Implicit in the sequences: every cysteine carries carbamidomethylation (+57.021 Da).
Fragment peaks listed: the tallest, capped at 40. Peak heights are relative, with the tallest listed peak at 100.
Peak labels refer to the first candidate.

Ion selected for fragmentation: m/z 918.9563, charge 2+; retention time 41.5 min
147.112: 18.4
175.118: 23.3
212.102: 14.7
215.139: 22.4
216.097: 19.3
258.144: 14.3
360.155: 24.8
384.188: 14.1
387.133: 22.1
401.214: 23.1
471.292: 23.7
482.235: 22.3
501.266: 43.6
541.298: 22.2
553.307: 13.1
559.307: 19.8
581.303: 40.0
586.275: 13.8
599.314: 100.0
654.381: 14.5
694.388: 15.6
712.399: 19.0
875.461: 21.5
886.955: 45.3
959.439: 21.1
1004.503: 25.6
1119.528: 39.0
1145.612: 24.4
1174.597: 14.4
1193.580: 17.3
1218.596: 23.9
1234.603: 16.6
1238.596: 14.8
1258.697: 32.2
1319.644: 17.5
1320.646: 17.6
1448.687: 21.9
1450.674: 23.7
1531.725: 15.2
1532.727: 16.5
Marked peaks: 175.12 y1 | 384.19 y3-NH3 | 401.21 y3 | 581.30 y5-H2O | 599.31 y5 | 654.38 b6-CH4SO | 694.39 y6-H2O | 712.40 y6 | 875.46 y7 | 886.96 precursor-CH4SO^2 | 1004.50 y8 | 1119.53 y9 | 1174.60 b10-CH4SO | 1218.60 y10 | 1238.60 b10 | 1319.64 y11 | 1320.65 y11+i | 1448.69 y12 | 1531.73 y13-CH4SO | 1532.73 y13-CH4SO+i
Possible identities:
1) KLM(+15.99)ETVDEYIPTPER | almost certain
Elemental formula: C80H129N19O28S | Calculated mass: 1835.8975 Da | Cleavages seen: 10 of 14 | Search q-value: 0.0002 | Observed mass: 1835.898 Da

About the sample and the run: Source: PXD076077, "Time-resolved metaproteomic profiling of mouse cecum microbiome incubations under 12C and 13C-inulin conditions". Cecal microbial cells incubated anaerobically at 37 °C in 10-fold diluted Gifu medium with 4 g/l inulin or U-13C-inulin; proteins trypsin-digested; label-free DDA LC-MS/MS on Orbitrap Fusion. Proteins were cut into peptides with trypsin. Instrument: Orbitrap Fusion (fragmentation by HCD).